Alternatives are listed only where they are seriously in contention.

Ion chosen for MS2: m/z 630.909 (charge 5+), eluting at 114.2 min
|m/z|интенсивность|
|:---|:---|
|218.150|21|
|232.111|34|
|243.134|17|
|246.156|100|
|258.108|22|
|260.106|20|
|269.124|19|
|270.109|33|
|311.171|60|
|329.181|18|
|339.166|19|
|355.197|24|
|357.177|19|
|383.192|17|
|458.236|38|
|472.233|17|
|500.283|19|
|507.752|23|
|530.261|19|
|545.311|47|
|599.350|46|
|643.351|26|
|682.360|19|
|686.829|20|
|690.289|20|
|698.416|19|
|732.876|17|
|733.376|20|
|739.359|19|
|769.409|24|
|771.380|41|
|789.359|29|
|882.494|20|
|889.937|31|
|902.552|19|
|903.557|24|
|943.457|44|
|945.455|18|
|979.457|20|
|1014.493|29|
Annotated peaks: 218.150 = y2, 545.311 = y5, 979.457 = y8, 732.876 = y13²⁺, 889.937 = y17²⁺, 258.108 = b3, 357.177 = b4, 739.359 = b8, 339.166 = b4-H2O, 329.181 = a4, 270.109 = internal-PDG, 383.192 = internal-PDGL, 530.261 = internal-PDGLF, 690.289 = internal-PDGLFC[+57.0215], 733.376 = y13²⁺ M+1
Candidate: EAGVPDGLFC[+57.0215]VVQGGAETGTLLC[+57.0215]HHPMVAK (very likely, 90%)
Modified residues: carbamidomethylation on C10 and carbamidomethylation on C23; Molecular formula: C136H216N38O42S3; Calculated mass: 3149.5096 Da; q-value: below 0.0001; From protein: Aldehyde dehydrogenase 9 family, member A1a, tandem duplicate 2 (LOC127350611, A0A8P4JYZ5); Position in protein: 250-279; Organism: Dicentrarchus labrax

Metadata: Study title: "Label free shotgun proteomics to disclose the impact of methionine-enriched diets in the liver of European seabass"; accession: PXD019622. Sample origin: Dicentrarchus labrax. Sample details: material: liver; time: 85 days of feeding. Cleavage enzyme: trypsin. MS/MS acquired on Q Exactive.